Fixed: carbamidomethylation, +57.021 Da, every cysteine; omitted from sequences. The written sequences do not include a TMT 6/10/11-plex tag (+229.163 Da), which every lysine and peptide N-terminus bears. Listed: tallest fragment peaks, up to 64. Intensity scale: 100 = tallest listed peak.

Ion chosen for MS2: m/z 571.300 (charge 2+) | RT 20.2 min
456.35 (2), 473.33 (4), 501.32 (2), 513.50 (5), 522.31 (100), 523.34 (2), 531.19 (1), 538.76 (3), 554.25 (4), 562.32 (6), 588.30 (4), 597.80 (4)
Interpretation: RSDS(+79.97)LVR
How sure: 0.90
Calculated monoisotopic mass: 1140.5855 Da
Intensity explained: 86%
Bonds covered: 2 of 6
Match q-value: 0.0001
Precursor neutral mass: 1140.585 Da
Fragment assignments:
- 522.31: prec-H3PO4^2
- 562.32: prec-H2O^2
- 588.30: b3
- 473.33: b2
- 554.25: y4

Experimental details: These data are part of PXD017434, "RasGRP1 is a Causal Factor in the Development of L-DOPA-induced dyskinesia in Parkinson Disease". Sampled organism(s): Mus musculus. Experimental condition: material: striatum; treatment: L-DOPA; extract: phosphopeptide enrichment (Fe-NTA). Proteolytic enzyme: trypsin. The instrument was Orbitrap Fusion, and the fragmentation method was CID. Fragments were measured at unit resolution, so match them within 0.5 m/z.